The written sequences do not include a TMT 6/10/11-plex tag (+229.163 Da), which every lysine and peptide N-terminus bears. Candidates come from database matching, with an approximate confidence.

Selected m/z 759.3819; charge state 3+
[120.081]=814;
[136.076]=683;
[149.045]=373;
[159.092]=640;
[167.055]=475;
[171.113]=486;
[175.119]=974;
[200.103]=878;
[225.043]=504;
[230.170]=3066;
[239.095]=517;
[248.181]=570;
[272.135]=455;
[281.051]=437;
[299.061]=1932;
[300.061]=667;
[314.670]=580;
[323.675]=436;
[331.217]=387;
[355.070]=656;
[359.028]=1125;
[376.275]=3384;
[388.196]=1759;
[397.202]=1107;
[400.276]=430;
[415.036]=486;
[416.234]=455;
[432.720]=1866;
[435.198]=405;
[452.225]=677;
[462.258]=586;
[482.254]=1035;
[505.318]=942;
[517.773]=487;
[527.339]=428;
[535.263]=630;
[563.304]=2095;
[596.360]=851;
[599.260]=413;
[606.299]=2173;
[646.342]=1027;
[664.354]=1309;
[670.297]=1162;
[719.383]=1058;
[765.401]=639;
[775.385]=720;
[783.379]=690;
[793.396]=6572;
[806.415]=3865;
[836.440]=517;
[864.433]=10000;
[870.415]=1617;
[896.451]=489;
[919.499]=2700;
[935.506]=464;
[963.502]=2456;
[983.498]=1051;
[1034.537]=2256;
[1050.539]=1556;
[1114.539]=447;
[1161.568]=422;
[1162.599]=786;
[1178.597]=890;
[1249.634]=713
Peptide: TMTTEAVAQMLSIAM[Oxidation]YNR (prob. 99%)
Formula: C93[13C]4H163N24[15N]O31S3; Calculated monoisotopic mass: 2275.1214 Da; Explained intensity: 70%; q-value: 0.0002; Source protein: Proteasome subunit beta type-1 (Prosbeta6, P40304); Organism: Drosophila melanogaster
Identified fragments: 136.076 -> Y immonium, 171.113 -> AV internal, 175.119 -> y1, 200.103 -> AQ internal, 230.170 -> cleaved tag, 272.135 -> y2-NH3, 331.217 -> b1, 435.198 -> y3-NH3, 452.225 -> y3, 462.258 -> b2, 535.263 -> y4-CH4SO, 563.304 -> b3, 599.260 -> y4, 606.299 -> y5-CH4SO, 646.342 -> b4-H2O, 664.354 -> b4, 670.297 -> y5, 719.383 -> y6-CH4SO, 765.401 -> a5, 775.385 -> b5-H2O, 783.379 -> y6, 793.396 -> b5, 806.415 -> y7-CH4SO, 836.440 -> a6, 864.433 -> b6, 870.415 -> y7, 919.499 -> y8-CH4SO, 935.506 -> a7, 963.502 -> b7, 983.498 -> y8, 1034.537 -> b8, 1050.539 -> y9-CH4SO, 1114.539 -> y9, 1162.599 -> b9, 1178.597 -> y10-CH4SO, 1249.634 -> y11-CH4SO

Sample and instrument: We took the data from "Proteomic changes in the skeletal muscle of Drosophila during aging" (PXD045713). Organism of origin: Drosophila melanogaster. Recorded for this sample: run type: fraction series; strain: w1118; material: thorax (skeletal muscle), male; mixed conditions: age 1 week and 8 weeks; fraction: 15. The peptides result from digestion with trypsin. Instrument used: Orbitrap Fusion. Fragmentation used: HCD.